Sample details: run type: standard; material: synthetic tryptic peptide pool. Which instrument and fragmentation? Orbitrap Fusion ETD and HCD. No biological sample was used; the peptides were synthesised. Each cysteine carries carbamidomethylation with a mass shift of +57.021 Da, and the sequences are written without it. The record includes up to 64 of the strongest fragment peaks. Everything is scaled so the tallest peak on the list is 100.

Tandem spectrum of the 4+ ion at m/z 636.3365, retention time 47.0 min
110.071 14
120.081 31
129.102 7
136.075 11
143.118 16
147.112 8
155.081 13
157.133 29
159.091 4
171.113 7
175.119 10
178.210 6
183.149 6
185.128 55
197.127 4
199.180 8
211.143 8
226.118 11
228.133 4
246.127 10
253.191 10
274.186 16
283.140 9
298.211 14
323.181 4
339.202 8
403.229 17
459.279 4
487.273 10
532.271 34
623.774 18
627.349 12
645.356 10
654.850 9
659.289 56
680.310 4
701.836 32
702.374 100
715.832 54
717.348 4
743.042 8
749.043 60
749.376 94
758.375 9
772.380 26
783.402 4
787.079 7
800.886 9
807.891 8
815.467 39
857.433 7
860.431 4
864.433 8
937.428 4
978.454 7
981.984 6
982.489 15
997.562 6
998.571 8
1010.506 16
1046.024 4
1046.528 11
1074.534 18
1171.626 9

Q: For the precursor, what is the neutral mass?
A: Multiplying (m/z − 1.00728) by 4 gives a neutral mass of 2541.317 Da.

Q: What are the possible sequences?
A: ALPGAGIPFWSHHGDAILGLEEVR
Match confidence: confident, 99%

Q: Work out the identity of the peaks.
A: imm. H 110.071, imm. F 120.081, int. GI-CO 143.118, int. PG 155.081, a2 157.133, imm. W 159.091, int. GI 171.113, y1 175.119, int. LP-CO 183.149, b2 185.128, int. LP 211.143, int. PGA 226.118, y2 274.186, int. PGAG 283.140, int. AIL 298.211, y5++ 323.181, b4 339.202, y3 403.229, y4 532.271, y5-H2O 627.349, y5 645.356, y12++ 654.850, y6 702.374, y14-NH3++ 758.375, b15++ 772.380, b16++ 807.891, y7 815.467, b17++ 864.433, y17++ 981.984, y11 1171.626